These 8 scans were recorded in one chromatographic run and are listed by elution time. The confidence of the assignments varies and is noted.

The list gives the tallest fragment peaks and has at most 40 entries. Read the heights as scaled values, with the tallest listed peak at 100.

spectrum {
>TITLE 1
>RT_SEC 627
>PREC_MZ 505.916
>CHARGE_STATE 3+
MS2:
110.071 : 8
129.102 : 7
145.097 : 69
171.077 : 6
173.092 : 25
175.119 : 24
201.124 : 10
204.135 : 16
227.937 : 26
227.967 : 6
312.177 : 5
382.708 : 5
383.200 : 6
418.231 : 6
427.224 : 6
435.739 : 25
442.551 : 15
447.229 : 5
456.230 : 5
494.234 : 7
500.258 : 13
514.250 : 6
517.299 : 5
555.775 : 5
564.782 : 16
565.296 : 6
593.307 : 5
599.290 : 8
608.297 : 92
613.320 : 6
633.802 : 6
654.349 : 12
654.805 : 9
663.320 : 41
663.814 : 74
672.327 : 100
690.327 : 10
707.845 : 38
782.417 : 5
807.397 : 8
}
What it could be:
#1 TAQSEETRVW[Oxidation]HR [75%]
Peak assignments: y1 at 175.119 | y2 at 312.177 | y3 at 514.250 | y4 at 613.320 | y6++ at 435.739 | y7++ at 500.258 | y8++ at 564.782 | y9++ at 608.297 | y10++ at 672.327 | y11++ at 707.845 | b2 at 173.092 | y6-NH3++ at 427.224 | y8-H2O++ at 555.775 | y9-H2O++ at 599.290 | y10-H2O++ at 663.320 | y10-NH3++ at 663.814 | a2 at 145.097 | imm(H) at 110.071

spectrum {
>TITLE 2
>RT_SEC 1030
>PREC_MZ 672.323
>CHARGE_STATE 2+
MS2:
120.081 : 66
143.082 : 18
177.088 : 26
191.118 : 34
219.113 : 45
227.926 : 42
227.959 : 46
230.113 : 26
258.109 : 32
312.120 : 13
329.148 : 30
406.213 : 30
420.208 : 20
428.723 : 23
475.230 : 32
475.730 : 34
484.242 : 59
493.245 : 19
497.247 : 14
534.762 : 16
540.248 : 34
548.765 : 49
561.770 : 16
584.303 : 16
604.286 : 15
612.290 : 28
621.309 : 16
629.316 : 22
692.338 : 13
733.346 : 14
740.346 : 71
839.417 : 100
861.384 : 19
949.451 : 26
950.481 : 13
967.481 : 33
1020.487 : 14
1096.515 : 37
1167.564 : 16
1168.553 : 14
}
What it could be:
#1 FAQQHQVQQ[Deamidated]AAS [99%]
Mods: deamidation on Q9; Order not fixed by the main ion series: F1-A2, A11-S12
Peak assignments: y2 at 177.088 | y6 at 604.286 | b2 at 219.113 | b4 at 475.230 | b5 at 612.290 | b6 at 740.346 | b7 at 839.417 | b7++ at 420.208 | b8 at 967.481 | b8++ at 484.242 | b9 at 1096.515 | b9++ at 548.765 | b10 at 1167.564 | y3-H2O at 230.113 | b8-H2O at 949.451 | b8-NH3++ at 475.730 | b9-NH3++ at 540.248 | a2 at 191.118 | internal-AA at 143.082 | internal-QQ[Deamidated] at 258.109 | internal-QQ[Deamidated]A at 329.148 | imm(F) at 120.081

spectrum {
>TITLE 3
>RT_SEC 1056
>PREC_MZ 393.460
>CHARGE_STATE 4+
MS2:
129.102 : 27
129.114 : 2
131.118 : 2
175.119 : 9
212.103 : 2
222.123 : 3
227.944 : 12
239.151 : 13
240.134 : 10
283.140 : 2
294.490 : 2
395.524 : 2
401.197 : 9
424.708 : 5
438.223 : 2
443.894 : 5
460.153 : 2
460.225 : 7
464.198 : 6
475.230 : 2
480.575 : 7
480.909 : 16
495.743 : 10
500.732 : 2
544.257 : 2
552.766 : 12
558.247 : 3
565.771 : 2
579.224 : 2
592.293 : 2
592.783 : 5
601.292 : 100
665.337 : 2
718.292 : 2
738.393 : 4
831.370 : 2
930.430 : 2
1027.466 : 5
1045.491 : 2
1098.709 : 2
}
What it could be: no confident match

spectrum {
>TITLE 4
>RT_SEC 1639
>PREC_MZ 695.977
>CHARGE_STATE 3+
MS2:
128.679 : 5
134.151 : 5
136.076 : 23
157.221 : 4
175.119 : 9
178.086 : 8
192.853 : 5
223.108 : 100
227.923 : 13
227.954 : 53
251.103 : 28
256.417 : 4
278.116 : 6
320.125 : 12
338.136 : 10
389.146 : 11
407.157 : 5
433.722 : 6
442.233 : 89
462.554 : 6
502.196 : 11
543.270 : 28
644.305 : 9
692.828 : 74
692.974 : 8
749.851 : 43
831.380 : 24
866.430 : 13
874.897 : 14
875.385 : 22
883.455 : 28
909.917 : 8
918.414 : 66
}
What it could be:
#1 SYSSYNPAMSDPSRPPC[Propionamide]R [70%]
Peak assignments: y1 at 175.119 | y4 at 543.270 | y7 at 883.455 | y7++ at 442.233 | y11++ at 644.305 | y12++ at 692.828 | y13++ at 749.851 | y14++ at 831.380 | y15++ at 874.897 | y16++ at 918.414 | b2 at 251.103 | b3 at 338.136 | y7-NH3 at 866.430 | y7-NH3++ at 433.722 | b3-H2O at 320.125 | b4-H2O at 407.157 | a2 at 223.108 | internal-YN at 278.116 | internal-PAMSD at 502.196 | imm(Y) at 136.076

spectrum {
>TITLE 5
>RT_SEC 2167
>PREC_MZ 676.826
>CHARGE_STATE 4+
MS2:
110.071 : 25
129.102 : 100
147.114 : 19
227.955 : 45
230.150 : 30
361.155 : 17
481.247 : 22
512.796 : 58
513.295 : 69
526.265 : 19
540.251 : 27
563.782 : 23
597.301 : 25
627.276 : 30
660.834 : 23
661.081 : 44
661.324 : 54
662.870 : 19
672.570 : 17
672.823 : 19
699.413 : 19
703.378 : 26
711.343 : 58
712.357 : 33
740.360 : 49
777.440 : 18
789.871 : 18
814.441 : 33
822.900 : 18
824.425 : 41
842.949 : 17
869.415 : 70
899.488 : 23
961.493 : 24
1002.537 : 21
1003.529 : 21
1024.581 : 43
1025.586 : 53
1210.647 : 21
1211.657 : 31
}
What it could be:
#1 NRPGN[Deamidated]SLEKEVENM[Oxidation]GAHLNAYSTR [50%]
#2 N[Deamidated]RPGNSLEKEVENM[Oxidation]GAHLNAYSTR [35%]
Positional isomers that this scan does not fully resolve.
Peak assignments (top candidate): y4 at 526.265 | y5 at 597.301 | y6 at 711.343 | y7 at 824.425 | y8 at 961.493 | y8++ at 481.247 | y14++ at 789.871 | b5 at 540.251 | b6 at 627.276 | b7 at 740.360 | b8 at 869.415 | b10++ at 563.782 | parent-NH3++++ at 672.570 | imm(H) at 110.071 | parent-NH3++++ iso1 at 672.823

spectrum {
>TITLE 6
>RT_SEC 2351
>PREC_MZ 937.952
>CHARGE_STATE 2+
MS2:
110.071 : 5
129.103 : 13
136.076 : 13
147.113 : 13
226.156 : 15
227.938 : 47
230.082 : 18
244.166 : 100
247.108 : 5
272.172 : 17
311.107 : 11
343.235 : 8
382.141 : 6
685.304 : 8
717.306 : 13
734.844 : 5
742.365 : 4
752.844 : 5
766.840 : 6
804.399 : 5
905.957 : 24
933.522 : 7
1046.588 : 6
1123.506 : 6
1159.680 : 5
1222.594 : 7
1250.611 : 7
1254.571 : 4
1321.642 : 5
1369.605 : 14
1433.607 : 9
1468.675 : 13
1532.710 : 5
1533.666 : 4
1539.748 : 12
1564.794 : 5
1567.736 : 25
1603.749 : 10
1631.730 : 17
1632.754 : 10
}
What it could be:
#1 YM[Oxidation]AC[Propionamide]C[Carbamidomethyl]LLYRGDVVPK [90%]
Mods: oxidation on M2, propionamide on C4 and carbamidomethylation on C5; Order not fixed by the main ion series: Y1-M2, C4-C5, Y8-D11
Peak assignments: y1 at 147.113 | y2 at 244.166 | y3 at 343.235 | y8 at 933.522 | y9 at 1046.588 | y10 at 1159.680 | y13 at 1564.794 | b2 at 311.107 | b3 at 382.141 | b11 at 1433.607 | b11++ at 717.306 | b12++ at 766.840 | b13 at 1631.730 | y1-H2O at 129.103 | y2-H2O at 226.156 | b2-CH4SO at 247.108 | b10-CH4SO at 1254.571 | b11-CH4SO at 1369.605 | b12-CH4SO at 1468.675 | b13-CH4SO at 1567.736 | a13 at 1603.749 | parent-CH4SO++ at 905.957 | imm(Y) at 136.076

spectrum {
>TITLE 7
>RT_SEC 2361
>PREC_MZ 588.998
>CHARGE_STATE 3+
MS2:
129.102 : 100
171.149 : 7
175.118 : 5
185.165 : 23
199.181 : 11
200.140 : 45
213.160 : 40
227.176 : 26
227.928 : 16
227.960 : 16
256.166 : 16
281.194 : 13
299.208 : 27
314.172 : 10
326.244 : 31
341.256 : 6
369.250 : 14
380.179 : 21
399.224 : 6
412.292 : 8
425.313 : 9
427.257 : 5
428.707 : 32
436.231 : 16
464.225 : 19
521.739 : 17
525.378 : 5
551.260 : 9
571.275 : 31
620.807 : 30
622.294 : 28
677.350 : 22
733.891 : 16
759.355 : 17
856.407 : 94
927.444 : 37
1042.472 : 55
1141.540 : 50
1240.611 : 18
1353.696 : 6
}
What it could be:
#1 AKVLLVVDAPHADW[Trp->Kynurenin]AR [90%]
Mods: oxidation to kynurenine on W14; Order not fixed by the main ion series: A1-K2, W14-A15
Peak assignments: y1 at 175.118 | y3 at 436.231 | y4 at 551.260 | y5 at 622.294 | y6 at 759.355 | y6++ at 380.179 | y7 at 856.407 | y7++ at 428.707 | y8 at 927.444 | y8++ at 464.225 | y9 at 1042.472 | y9++ at 521.739 | y10 at 1141.540 | y10++ at 571.275 | y11 at 1240.611 | y11++ at 620.807 | y12 at 1353.696 | y12++ at 677.350 | y13++ at 733.891 | b2 at 200.140 | b3 at 299.208 | b4 at 412.292 | b5 at 525.378 | b3-H2O at 281.194 | internal-VL-CO at 185.165 | internal-LL-CO at 199.181 | internal-VL at 213.160 | internal-LL at 227.176 | internal-VVD at 314.172 | internal-VLL at 326.244 | internal-KVL at 341.256 | internal-VLLV at 425.313 | internal-LVVD at 427.257

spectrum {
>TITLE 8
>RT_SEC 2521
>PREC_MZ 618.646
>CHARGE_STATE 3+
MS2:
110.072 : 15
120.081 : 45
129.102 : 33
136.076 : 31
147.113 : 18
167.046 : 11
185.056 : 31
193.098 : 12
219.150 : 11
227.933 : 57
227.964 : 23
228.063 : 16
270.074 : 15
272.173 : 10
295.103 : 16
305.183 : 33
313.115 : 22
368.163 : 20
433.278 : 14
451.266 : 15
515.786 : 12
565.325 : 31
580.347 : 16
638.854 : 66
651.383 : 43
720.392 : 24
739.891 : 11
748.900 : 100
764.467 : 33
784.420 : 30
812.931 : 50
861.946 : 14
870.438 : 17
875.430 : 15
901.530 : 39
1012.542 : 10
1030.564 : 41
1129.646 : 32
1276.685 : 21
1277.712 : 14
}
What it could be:
#1 NN[Deamidated]GAGYFVEHLAFKGTK [95%]
Mods: deamidation on N2; Order not fixed by the main ion series: G15-T16
Peak assignments: y1 at 147.113 | y3 at 305.183 | y4 at 433.278 | y5 at 580.347 | y6 at 651.383 | y7 at 764.467 | y8 at 901.530 | y8++ at 451.266 | y9 at 1030.564 | y9++ at 515.786 | y10 at 1129.646 | y10++ at 565.325 | y11++ at 638.854 | y12++ at 720.392 | y13++ at 748.900 | y14++ at 784.420 | y15++ at 812.931 | y16++ at 870.438 | y1-H2O at 129.102 | y13-H2O++ at 739.891 | b3-NH3 at 270.074 | internal-GYF at 368.163 | imm(H) at 110.072 | imm(F) at 120.081 | imm(Y) at 136.076

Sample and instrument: Species listed for the study: Mus musculus and Heterocephalus glaber. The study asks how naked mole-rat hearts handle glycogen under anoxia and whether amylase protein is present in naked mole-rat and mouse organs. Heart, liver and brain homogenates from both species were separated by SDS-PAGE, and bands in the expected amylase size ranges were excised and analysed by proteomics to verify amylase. Conditions of this sample: extract: in-gel tryptic digest. Peptides were generated by digestion with trypsin. The instrument was Orbitrap Exploris 480, and the fragmentation method was HCD.